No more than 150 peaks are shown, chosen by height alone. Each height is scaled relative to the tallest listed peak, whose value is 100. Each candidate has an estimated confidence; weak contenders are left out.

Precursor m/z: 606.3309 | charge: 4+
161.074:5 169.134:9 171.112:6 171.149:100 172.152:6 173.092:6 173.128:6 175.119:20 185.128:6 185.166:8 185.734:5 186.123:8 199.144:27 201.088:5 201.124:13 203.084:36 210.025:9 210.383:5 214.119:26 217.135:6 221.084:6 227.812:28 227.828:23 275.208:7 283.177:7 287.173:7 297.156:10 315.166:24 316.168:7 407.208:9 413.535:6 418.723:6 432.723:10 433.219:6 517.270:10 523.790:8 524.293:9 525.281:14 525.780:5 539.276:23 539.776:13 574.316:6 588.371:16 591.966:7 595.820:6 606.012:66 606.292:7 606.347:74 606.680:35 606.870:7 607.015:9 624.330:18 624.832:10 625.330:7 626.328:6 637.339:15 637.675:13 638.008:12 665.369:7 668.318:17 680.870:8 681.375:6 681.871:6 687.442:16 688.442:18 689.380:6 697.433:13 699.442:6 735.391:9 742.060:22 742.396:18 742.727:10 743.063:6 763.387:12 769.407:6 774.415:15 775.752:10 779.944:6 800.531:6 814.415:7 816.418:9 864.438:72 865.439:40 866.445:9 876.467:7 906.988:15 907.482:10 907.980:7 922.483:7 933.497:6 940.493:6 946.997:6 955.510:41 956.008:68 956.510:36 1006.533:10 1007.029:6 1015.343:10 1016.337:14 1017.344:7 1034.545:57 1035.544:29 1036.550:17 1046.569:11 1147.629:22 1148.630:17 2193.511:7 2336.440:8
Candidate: VVGGVTPGKGGQTHIGLPVFNTMR
Certainty: 0.90
Precursor error: -0.2 ppm
Matched intensity: 52%
Cleavages seen: 10 of 23
Observed mass: 2421.294 Da
Stretches of unproven order: G3-T6, G8-K9, G10-H14, G16-L17, P18-V19, F20-N21, T22-M23
Ion assignments: 171.112 IG internal, 171.149 a2, 172.152 a2 iso1, 173.128 VT-CO internal, 175.119 y1, 186.123 GK internal, 199.144 b2, 201.124 VT internal, 214.119 VGG internal, 283.177 PGK internal, 315.166 GGVT internal, 316.168 GGVT internal iso1, 407.208 y3, 432.723 y7 2+, 525.281 PGKGGQ internal, 574.316 y10 2+, 637.339 y18 3+, 637.675 y18 3+ iso1, 638.008 y18 3+ iso2, 668.318 y5, 742.060 y22 3+, 742.396 y22 3+ iso1, 742.727 y22 3+ iso2, 743.063 y22 3+ iso3, 779.944 b17 2+, 814.415 y15 2+, 864.438 y7, 865.439 y7 iso1, 866.445 y7 iso2, 906.988 y17 2+, 907.482 y17 2+ iso1, 907.980 y17 2+ iso2, 946.997 y18-NH3 2+, 955.510 y18 2+, 956.008 y18 2+ iso1, 956.510 y18 2+ iso2, 1034.545 y9, 1035.544 y9 iso1, 1036.550 y9 iso2, 1147.629 y10, 1148.630 y10 iso1

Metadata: enzyme=trypsin. Instrument | Orbitrap Exploris 240.